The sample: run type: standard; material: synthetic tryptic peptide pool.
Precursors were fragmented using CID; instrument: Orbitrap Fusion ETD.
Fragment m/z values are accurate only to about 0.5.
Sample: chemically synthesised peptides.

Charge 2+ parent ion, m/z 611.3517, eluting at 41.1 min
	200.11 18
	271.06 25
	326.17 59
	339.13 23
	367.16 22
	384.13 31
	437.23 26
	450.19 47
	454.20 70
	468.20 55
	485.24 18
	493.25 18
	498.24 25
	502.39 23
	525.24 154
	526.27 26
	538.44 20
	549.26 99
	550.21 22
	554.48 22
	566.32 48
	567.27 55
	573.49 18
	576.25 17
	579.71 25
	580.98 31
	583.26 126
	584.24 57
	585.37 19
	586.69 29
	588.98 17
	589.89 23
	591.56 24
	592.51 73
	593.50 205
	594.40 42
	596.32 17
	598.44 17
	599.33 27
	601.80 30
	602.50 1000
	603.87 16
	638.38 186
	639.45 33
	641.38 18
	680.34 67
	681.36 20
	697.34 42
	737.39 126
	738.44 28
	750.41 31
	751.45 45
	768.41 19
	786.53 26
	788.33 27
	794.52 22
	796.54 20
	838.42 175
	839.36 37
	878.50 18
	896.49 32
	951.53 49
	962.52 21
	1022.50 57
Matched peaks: y3 at 326.17 | y4 at 454.20 | y5 at 525.24 | y6 at 638.38 | y7 at 737.39 | y8 at 838.42 | y9 at 951.53 | y10 at 1022.50 | b2 at 200.11 | b3 at 271.06 | b4 at 384.13 | b5 at 485.24 | b7 at 697.34 | b8 at 768.41 | b9 at 896.49 | y4-NH3 at 437.23 | b4-NH3 at 367.16 | b5-NH3 at 468.20 | b6-H2O at 566.32 | b6-NH3 at 567.27 | b7-NH3 at 680.34 | b8-H2O at 750.41 | b8-NH3 at 751.45 | b9-H2O at 878.50 | precursor-H2O^2 at 602.50 | y5 isotope at 526.27 | y6 isotope at 639.45 | b7-NH3 isotope at 681.36 | y7 isotope at 738.44 | y8 isotope at 839.36
Likeliest peptide: QAALTVLAQGLH
Probability correct: 99%
Mods: none | Molecular formula: C54H92N16O16 | Mass error: +0.9 ppm | Intensity explained: 67% | Bonds covered: 8 of 11 | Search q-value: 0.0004 | Stretches of unproven order: Q1-A2, G10-H12